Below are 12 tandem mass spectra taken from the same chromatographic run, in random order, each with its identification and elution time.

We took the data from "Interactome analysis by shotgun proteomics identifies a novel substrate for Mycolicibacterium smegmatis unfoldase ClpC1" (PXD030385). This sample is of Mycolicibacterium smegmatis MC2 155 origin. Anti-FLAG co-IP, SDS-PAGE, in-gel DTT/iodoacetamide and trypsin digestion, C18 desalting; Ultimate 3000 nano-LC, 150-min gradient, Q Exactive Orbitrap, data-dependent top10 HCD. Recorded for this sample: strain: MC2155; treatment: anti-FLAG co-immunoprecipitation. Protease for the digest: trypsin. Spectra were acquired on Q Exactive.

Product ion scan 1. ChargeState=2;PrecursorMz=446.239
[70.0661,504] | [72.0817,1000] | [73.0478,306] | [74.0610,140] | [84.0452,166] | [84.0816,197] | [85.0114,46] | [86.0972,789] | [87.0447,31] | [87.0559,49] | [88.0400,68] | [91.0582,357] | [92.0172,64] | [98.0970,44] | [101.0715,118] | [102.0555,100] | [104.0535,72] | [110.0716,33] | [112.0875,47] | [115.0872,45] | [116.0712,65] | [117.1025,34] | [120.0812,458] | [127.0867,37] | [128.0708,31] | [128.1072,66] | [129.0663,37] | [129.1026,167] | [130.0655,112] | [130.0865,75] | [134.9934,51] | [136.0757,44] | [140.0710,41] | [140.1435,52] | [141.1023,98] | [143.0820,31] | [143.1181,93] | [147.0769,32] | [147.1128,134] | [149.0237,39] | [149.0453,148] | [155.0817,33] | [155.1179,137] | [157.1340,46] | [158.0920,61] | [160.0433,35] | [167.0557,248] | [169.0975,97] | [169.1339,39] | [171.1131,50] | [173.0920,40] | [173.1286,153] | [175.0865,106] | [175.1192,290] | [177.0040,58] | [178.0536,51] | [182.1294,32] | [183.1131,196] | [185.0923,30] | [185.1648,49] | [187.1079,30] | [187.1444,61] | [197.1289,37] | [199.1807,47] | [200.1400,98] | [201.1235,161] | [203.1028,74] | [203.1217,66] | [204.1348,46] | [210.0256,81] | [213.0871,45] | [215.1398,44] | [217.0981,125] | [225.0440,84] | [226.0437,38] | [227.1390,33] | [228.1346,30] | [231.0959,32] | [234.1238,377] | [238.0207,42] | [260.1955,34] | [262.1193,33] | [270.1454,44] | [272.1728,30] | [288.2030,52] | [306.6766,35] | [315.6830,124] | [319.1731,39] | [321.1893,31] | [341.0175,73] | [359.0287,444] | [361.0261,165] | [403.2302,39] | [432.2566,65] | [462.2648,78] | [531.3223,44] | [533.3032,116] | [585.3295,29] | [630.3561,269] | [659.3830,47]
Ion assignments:
y1	175.12
y4	462.26
y5	533.30
y6	630.36
y6²⁺	315.68
b2	262.12
y1-NH3	158.09
y6-H2O²⁺	306.68
a1	87.06
a2	234.12
internal PAT	270.15
P immonium	70.07
V immonium	72.08
T immonium	74.06
R-NH3 immonium	112.09
F immonium	120.08
Ranking:
#1 NFPATSVR [fairly high, 95%]
RT: 41.1 min

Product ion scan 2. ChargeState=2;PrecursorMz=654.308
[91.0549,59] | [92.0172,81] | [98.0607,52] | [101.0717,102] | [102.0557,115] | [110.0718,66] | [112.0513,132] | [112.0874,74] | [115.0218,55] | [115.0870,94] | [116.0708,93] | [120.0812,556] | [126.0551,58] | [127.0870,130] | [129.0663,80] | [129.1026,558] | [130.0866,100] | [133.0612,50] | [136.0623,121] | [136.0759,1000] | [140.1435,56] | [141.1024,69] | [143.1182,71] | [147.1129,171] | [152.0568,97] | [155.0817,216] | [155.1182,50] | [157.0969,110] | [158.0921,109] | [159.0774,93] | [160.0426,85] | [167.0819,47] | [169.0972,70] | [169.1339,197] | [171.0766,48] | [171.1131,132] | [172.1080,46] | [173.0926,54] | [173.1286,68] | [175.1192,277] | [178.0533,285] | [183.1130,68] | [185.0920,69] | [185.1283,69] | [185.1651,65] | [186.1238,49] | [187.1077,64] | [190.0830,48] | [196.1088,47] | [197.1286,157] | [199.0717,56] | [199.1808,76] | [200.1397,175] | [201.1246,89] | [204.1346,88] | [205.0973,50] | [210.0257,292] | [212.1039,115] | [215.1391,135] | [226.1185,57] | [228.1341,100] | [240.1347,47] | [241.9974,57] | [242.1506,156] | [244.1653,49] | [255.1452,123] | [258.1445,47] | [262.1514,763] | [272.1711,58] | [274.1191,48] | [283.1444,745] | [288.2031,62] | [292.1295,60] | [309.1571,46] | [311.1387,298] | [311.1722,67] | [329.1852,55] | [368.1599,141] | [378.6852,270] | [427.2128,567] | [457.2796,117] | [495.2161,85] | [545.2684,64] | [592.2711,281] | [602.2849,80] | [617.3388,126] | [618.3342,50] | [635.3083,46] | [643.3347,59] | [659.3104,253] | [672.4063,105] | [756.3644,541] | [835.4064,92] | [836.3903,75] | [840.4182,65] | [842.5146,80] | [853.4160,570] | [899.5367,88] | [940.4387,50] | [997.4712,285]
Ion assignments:
y1	175.12
y2	262.15
y5	545.27
y6	602.28
y7	659.31
y8	756.36
y8²⁺	378.69
y9	853.42
y9²⁺	427.21
y10	940.44
y11	997.47
b2	311.14
b3	368.16
y1-NH3	158.09
y9-H2O	835.41
y9-NH3	836.39
a2	283.14
internal PG-CO	127.09
internal PA-CO	141.10
internal PG	155.08
internal SP-CO	157.10
internal SP-H2O	167.08
internal PA	169.10
internal SP	185.09
internal FG	205.10
internal PGG	212.10
internal GPA	226.12
internal FGS-H2O	274.12
internal FGS	292.13
internal PPGG	309.16
internal PGGPAD	495.22
R-NH3 immonium	112.09
F immonium	120.08
Y immonium	136.08
Ranking:
#1 YFGSPPGGPADSR [high, 99%]
RT: 44.9 min

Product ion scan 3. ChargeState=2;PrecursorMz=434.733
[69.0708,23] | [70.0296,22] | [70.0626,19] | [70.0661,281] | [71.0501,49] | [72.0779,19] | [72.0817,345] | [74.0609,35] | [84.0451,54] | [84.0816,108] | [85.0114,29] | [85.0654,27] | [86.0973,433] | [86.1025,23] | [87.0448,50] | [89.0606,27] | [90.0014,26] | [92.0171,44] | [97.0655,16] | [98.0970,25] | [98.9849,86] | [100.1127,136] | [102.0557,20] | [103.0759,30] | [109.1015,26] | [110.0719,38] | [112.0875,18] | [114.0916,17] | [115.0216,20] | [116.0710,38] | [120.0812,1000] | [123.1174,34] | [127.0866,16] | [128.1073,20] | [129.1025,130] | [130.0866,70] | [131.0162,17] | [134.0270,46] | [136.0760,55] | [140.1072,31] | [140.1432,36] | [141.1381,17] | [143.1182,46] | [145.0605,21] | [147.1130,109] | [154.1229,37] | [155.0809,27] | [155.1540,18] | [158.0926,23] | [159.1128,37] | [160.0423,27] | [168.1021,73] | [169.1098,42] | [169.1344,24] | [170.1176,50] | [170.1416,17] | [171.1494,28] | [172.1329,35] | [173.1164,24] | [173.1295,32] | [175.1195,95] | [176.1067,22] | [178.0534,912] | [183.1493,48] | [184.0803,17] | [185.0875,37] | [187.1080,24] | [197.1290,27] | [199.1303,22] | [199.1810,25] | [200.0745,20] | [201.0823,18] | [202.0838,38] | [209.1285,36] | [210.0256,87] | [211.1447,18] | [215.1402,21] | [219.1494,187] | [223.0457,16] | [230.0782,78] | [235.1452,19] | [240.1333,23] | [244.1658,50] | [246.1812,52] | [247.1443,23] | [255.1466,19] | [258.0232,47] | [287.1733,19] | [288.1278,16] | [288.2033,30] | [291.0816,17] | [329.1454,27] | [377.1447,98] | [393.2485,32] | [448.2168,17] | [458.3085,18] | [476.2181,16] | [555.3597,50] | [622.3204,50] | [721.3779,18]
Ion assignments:
y1	147.11
y2	246.18
y3	393.25
y5	622.32
b2	247.14
b4	476.22
y1-H2O	129.10
y1-NH3	130.09
a2	219.15
a4	448.22
internal VND	329.15
internal NDF	377.14
V immonium	72.08
K-NH3 immonium	84.08
F immonium	120.08
Ranking:
#1 FVNDFVK [fairly high, 95%]
RT: 47.7 min

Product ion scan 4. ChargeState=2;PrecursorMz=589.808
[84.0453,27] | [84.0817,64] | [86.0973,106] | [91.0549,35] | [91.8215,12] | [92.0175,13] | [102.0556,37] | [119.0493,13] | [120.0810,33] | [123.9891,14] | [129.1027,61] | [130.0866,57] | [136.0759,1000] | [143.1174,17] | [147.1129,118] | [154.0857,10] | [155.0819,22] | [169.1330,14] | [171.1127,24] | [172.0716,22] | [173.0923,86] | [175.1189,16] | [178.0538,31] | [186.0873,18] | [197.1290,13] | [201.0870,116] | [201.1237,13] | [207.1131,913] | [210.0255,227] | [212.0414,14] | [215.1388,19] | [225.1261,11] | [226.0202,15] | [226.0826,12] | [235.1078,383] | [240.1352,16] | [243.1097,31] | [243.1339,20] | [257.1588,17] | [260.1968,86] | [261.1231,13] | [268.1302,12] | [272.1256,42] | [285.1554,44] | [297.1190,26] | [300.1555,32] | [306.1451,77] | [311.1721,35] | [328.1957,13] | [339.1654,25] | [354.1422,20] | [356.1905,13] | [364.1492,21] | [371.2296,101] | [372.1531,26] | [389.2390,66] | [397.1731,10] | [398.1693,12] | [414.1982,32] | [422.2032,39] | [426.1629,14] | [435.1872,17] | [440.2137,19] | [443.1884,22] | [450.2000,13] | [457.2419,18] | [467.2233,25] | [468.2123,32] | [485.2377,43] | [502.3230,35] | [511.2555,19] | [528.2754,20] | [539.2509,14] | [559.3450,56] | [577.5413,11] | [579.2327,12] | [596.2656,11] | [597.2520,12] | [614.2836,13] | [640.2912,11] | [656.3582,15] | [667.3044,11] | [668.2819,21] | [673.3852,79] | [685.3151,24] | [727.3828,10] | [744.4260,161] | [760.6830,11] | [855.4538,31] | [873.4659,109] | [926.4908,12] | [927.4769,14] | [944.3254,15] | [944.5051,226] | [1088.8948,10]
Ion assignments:
y1	147.11
y2	260.20
y3	389.24
y4	502.32
y5	559.35
y6	673.39
y7	744.43
y8	873.47
y9	944.51
b2	235.11
b3	306.15
b4	435.19
y1-H2O	129.10
y1-NH3	130.09
y3-H2O	371.23
y6-NH3	656.36
y6-H2O²⁺	328.20
y8-H2O	855.45
y9-H2O	926.49
y9-NH3	927.48
a2	207.11
internal GI-CO	143.12
internal GI	171.11
internal NG	172.07
internal AE-CO	173.09
internal AN	186.09
internal AE	201.09
internal IE-CO	215.14
internal ANG	243.11
internal IE	243.13
internal AEA	272.13
internal NGI	285.16
internal GIE	300.16
internal ANGI	356.19
internal YAE	364.15
internal EANG	372.15
internal NGIE	414.20
E-H2O immonium	84.05
K-NH3 immonium	84.08
L/I immonium	86.10
E immonium	102.06
Y immonium	136.08
Ranking:
#1 AYAEANGIEIK [high, 99%]
RT: 46.2 min

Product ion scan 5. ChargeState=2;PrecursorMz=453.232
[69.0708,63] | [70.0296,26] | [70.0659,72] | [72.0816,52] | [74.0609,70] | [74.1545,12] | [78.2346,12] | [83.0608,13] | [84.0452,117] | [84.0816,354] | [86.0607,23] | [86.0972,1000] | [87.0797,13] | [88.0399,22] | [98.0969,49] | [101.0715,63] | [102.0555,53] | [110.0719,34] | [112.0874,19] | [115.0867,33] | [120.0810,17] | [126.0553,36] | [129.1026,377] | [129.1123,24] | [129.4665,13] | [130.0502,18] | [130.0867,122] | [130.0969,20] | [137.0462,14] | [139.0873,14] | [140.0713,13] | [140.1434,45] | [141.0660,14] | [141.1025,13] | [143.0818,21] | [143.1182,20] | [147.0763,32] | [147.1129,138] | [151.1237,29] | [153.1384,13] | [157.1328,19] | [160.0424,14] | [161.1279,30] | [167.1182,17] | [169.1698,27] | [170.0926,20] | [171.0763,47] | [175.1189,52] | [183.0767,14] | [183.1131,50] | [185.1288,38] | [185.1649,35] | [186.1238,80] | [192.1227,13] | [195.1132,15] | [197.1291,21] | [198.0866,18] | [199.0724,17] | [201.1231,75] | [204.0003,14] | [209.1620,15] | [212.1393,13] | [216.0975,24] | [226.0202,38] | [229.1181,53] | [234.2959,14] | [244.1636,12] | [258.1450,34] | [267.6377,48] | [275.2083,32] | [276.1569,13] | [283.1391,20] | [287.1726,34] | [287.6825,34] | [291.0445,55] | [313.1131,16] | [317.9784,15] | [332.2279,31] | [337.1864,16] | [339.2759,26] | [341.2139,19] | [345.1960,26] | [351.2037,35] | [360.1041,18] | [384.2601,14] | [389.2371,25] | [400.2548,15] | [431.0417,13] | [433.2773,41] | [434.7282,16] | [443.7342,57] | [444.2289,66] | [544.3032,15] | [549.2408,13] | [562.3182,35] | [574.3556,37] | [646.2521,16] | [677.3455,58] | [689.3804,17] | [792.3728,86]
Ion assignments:
y1	147.11
y2	275.21
y3	332.23
y4	433.28
y5	562.32
y6	677.35
y7	792.37
b2	229.12
y1-H2O	129.10
y1-NH3	130.09
y5-H2O	544.30
a2	201.12
precursor-H2O²⁺	444.23
internal TGK	287.17
internal DDE	360.10
T immonium	74.06
E-H2O immonium	84.05
K-NH3 immonium	84.08
L/I immonium	86.10
D immonium	88.04
E immonium	102.06
Ranking:
#1 IDDETGKK [high, 99%]
RT: 14.0 min

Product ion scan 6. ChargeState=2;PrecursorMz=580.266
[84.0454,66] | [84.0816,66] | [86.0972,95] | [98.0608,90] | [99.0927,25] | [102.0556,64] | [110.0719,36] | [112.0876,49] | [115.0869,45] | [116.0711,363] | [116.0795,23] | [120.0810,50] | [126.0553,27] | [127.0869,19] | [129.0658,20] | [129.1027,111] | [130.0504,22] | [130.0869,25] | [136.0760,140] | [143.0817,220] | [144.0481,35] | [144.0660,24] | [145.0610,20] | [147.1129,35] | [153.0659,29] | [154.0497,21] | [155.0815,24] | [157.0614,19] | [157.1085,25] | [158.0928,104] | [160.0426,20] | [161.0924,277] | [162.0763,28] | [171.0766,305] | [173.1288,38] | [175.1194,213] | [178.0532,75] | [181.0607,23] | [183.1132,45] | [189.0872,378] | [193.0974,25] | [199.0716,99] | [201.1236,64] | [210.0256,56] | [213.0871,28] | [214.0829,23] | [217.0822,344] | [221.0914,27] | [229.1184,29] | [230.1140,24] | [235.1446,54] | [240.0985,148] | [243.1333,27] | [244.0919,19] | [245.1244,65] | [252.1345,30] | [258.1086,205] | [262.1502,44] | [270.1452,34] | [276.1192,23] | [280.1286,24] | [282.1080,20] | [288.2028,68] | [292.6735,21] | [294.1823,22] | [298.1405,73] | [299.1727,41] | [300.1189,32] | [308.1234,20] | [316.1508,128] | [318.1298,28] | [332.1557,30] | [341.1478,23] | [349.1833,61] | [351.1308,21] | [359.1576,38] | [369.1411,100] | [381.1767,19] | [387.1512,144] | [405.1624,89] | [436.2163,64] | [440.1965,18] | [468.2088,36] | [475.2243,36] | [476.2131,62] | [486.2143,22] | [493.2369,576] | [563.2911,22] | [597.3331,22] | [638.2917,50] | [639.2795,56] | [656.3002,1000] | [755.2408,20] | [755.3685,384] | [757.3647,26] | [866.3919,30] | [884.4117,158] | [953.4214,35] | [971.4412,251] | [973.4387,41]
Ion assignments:
y1	175.12
y2	262.15
y3	349.18
y4	436.22
y5	493.24
y6	656.30
y7	755.37
y8	884.41
y9	971.44
b2	189.09
b3	276.12
b4	405.16
y1-H2O	157.11
y1-NH3	158.09
y2-NH3	245.12
y3-NH3	332.16
y5-H2O	475.22
y5-NH3	476.21
y6-H2O	638.29
y6-NH3	639.28
b2-H2O	171.08
b3-H2O	258.11
b4-H2O	387.15
a2	161.09
internal GS	145.06
internal YG-CO	193.10
internal SE-H2O	199.07
internal EV-CO	201.12
internal SE	217.08
internal YG	221.09
internal EV	229.12
internal SEV-H2O	298.14
internal TSE-H2O	300.12
internal YGS	308.12
internal SEV	316.15
internal TSE	318.13
E-H2O immonium	84.05
E immonium	102.06
R-NH3 immonium	112.09
Y immonium	136.08
Ranking:
#1 STSEVYGSSSR [high, 99%]
RT: 33.4 min

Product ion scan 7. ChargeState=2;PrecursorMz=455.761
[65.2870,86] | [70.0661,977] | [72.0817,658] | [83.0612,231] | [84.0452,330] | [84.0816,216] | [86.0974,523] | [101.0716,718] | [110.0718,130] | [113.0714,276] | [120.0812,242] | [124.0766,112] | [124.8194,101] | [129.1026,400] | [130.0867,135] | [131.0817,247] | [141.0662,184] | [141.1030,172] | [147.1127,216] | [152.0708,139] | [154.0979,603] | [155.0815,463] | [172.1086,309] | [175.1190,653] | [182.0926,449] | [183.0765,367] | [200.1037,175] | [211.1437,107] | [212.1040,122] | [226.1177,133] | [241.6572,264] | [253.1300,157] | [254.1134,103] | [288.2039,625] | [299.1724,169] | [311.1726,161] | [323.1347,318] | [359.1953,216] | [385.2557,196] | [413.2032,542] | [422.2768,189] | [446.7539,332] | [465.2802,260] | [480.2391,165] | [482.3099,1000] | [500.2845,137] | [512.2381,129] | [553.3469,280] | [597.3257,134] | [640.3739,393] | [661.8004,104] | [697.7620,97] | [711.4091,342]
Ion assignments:
y1	175.12
y2	288.20
y3	385.26
y4	482.31
y4²⁺	241.66
y5	553.35
y6	640.37
y7	711.41
b2	200.10
y4-NH3	465.28
b2-H2O	182.09
b2-NH3	183.08
b3-H2O	253.13
b3-NH3	254.11
a1	101.07
a2	172.11
precursor-H2O²⁺	446.75
internal PL	211.14
P immonium	70.07
Q-NH3 immonium	84.05
L/I immonium	86.10
Ranking:
#1 QAASAPPLR [high, 99%]
RT: 36.2 min

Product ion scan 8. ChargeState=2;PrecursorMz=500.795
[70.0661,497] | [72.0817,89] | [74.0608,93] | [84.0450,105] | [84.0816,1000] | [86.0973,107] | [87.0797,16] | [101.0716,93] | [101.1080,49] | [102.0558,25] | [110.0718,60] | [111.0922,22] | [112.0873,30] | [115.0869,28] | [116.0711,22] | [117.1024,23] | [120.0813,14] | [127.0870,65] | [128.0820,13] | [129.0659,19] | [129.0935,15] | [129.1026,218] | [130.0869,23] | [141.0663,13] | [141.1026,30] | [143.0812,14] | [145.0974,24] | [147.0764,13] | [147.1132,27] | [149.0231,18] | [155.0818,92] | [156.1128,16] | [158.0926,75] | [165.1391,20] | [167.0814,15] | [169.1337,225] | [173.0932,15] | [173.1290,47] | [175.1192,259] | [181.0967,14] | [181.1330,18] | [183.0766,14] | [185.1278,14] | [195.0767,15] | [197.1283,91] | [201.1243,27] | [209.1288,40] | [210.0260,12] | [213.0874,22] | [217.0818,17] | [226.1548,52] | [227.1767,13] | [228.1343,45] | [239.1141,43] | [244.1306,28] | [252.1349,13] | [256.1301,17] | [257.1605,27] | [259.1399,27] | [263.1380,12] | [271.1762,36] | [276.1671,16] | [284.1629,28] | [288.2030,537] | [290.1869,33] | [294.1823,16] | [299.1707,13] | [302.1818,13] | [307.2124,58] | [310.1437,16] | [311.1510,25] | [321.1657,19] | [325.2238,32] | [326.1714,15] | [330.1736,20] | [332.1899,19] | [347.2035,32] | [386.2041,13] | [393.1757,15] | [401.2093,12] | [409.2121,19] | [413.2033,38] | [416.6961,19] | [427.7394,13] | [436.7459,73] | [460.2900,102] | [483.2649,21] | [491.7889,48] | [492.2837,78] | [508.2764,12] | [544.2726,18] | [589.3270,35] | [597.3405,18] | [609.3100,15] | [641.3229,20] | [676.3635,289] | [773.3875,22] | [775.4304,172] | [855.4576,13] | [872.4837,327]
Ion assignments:
y1	175.12
y2	276.17
y3	347.20
y4	460.29
y5	589.33
y6	676.36
y7	775.43
y8	872.48
y8²⁺	436.75
b2	226.15
b3	325.22
y1-NH3	158.09
y2-NH3	259.14
y3-NH3	330.17
y8-NH3	855.46
y8-H2O²⁺	427.74
b2-NH3	209.13
b3-H2O	307.21
a1	101.11
precursor-H2O²⁺	491.79
precursor-NH3²⁺	492.28
internal PVS	284.16
internal PVSE	413.20
P immonium	70.07
V immonium	72.08
T immonium	74.06
E-H2O immonium	84.05
K-NH3 immonium	84.08
L/I immonium	86.10
E immonium	102.06
R-NH3 immonium	112.09
Ranking:
#1 KPVSEIATR [high, 99%]
RT: 32.2 min

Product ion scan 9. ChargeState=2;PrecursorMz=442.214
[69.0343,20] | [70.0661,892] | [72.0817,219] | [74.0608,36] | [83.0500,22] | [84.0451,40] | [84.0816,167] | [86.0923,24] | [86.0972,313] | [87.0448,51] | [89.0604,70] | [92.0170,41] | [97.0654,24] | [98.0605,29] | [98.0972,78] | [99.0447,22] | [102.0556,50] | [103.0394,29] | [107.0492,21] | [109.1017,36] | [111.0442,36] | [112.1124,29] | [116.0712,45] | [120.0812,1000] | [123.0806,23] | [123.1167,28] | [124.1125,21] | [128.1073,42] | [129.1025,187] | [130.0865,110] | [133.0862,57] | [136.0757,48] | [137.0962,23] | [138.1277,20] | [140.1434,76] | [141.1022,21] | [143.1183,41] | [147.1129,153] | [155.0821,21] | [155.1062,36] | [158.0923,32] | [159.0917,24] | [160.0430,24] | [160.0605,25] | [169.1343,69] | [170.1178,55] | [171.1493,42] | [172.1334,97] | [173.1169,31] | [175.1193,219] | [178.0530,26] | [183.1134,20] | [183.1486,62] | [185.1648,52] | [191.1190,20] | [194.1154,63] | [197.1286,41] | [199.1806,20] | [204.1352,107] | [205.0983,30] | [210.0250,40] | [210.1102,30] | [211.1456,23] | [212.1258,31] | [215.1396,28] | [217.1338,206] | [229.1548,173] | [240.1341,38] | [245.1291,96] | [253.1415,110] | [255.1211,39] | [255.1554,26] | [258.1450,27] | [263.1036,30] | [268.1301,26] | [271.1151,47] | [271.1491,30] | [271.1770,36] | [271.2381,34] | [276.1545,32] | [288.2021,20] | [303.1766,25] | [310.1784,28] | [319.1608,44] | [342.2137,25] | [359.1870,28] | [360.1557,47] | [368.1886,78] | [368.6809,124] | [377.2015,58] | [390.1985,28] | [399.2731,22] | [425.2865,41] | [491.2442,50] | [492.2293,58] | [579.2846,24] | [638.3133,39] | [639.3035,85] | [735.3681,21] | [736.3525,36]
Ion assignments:
y1	147.11
y2	276.15
y3	377.20
y4	492.23
y5	639.30
y6	736.35
y6²⁺	368.68
b2	245.13
y1-H2O	129.10
y1-NH3	130.09
y2-H2O	258.15
y3-H2O	359.19
a2	217.13
internal FD	263.10
internal PFD	360.16
P immonium	70.07
T immonium	74.06
E-H2O immonium	84.05
K-NH3 immonium	84.08
E immonium	102.06
F immonium	120.08
Ranking:
#1 FPFDTEK [high, 99%]
RT: 48.3 min

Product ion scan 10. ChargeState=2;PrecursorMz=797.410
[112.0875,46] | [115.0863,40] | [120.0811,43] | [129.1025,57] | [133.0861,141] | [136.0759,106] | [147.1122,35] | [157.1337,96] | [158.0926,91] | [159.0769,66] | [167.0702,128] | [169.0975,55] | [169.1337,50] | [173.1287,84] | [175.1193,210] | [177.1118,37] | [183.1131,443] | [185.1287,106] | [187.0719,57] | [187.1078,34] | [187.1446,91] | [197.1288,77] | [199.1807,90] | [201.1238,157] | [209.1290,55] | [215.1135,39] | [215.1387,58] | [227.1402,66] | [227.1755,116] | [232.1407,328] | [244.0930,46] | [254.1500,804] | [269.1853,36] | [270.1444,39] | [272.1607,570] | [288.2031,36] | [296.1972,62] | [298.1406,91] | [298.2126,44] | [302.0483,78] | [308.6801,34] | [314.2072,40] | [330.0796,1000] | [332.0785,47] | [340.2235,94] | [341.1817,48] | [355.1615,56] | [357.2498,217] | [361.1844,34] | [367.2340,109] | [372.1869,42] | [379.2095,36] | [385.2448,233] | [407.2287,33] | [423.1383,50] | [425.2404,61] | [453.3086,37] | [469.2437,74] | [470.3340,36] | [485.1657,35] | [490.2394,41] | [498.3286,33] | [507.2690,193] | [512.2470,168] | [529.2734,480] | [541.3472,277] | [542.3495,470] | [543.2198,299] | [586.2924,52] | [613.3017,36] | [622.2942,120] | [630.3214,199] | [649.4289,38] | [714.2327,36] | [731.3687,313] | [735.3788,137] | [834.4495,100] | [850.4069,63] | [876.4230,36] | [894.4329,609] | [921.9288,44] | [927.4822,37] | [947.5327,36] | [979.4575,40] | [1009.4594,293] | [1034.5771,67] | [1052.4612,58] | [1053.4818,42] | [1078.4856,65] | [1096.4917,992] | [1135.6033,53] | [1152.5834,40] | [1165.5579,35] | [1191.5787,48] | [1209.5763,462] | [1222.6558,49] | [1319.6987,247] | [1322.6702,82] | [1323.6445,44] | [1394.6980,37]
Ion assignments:
y1	175.12
y2	232.14
y3	361.18
y5	529.27
y6	630.32
y7	731.37
y8	894.43
y9	1009.46
y10	1096.49
y11	1209.58
y12	1322.67
b2	201.12
b3	272.16
b4	385.24
b5	498.33
y1-NH3	158.09
y2-NH3	215.11
y5-NH3	512.25
y8-H2O	876.42
y10-H2O	1078.49
b2-H2O	183.11
b3-H2O	254.15
b4-H2O	367.23
a2	173.13
a4	357.25
a5	470.33
internal AL-CO	157.13
internal SA	159.08
internal PA	169.10
internal AL	185.13
internal EG	187.07
internal LL-CO	199.18
internal LL	227.18
internal TPA	270.14
internal LLS-H2O	296.20
internal PAE	298.14
internal ALL	298.21
internal LLS	314.21
internal PAEG	355.16
R-NH3 immonium	112.09
Y immonium	136.08
Ranking:
#1 LSALLSDYTTPAEGR [high, 99%]
RT: 75.1 min

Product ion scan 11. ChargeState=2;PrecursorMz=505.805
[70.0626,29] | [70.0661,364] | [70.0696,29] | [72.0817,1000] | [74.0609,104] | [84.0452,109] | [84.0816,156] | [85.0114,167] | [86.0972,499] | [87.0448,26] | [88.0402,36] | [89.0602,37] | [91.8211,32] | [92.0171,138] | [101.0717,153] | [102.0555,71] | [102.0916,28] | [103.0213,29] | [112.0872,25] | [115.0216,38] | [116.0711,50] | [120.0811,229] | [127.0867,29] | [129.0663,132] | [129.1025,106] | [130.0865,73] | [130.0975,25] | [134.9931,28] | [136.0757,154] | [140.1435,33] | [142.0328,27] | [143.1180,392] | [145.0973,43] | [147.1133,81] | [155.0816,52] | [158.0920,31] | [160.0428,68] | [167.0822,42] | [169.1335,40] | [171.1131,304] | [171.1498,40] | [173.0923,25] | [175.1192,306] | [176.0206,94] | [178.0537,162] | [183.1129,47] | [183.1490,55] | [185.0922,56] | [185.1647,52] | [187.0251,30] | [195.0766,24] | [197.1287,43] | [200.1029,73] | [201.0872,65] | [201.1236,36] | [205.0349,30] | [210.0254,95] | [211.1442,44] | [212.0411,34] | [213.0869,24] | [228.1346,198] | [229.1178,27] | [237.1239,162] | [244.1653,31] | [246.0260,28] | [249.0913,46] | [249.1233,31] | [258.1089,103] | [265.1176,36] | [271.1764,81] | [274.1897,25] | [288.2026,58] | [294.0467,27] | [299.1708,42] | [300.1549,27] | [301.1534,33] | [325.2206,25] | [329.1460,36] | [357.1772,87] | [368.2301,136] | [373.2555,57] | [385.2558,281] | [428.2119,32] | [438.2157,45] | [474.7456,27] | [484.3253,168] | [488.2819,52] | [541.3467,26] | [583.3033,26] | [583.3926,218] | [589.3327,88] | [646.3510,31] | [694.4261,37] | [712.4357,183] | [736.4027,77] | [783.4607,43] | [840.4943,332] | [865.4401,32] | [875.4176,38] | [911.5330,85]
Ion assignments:
y1	175.12
y2	288.20
y3	385.26
y4	484.33
y5	583.39
y6	712.44
y8	840.49
y9	911.53
b2	171.11
b3	228.13
b4	299.17
b5	428.21
y1-NH3	158.09
y2-NH3	271.18
y3-NH3	368.23
y6-H2O	694.43
a2	143.12
internal AG-CO	101.07
internal AG	129.07
internal VP-CO	169.13
internal AE-CO	173.09
internal PI-CO	183.15
internal VP	197.13
internal AGA	200.10
internal AE	201.09
internal EV-CO	201.12
internal PI	211.14
internal EV	229.12
internal GAE	258.11
internal AEV	300.15
internal AGAE	329.15
internal GAEV	357.18
P immonium	70.07
V immonium	72.08
E-H2O immonium	84.05
L/I immonium	86.10
E immonium	102.06
R-NH3 immonium	112.09
Ranking:
#1 VAGAEVVPIR [high, 99%]
RT: 46.0 min

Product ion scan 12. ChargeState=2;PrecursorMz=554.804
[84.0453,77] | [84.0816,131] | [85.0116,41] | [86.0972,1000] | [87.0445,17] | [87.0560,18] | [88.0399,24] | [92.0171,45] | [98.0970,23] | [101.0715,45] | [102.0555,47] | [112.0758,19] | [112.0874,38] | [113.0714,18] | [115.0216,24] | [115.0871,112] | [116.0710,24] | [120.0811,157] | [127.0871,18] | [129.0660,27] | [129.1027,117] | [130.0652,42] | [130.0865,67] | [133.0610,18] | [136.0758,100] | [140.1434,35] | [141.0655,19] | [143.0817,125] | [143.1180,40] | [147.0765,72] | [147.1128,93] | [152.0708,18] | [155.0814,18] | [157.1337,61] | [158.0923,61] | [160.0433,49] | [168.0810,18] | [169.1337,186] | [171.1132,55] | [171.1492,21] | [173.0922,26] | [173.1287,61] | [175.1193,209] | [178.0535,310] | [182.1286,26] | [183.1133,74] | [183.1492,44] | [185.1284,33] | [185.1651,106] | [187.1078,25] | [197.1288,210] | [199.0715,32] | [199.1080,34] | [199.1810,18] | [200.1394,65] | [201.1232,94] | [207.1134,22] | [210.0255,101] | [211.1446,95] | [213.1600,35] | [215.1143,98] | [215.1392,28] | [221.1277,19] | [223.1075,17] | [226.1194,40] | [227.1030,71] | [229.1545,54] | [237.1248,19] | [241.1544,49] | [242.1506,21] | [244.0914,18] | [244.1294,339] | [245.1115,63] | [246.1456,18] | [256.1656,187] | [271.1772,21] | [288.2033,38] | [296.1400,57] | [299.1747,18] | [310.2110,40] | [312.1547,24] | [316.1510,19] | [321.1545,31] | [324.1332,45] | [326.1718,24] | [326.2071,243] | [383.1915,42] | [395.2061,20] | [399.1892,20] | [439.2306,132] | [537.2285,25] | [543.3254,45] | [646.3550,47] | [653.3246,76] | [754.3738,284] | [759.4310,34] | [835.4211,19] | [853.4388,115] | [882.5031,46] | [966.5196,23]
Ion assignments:
y1	175.12
y3	439.23
y5	653.32
y6	754.37
y7	853.44
y8	966.52
b2	143.08
b3	256.17
y1-NH3	158.09
y2-NH3	321.15
y4-NH3	537.23
a2	115.09
internal TVD	316.15
L/I immonium	86.10
D immonium	88.04
R-NH3 immonium	112.09
Y immonium	136.08
Ranking:
#1 AALVTVDTYR [high, 99%]
RT: 48.1 min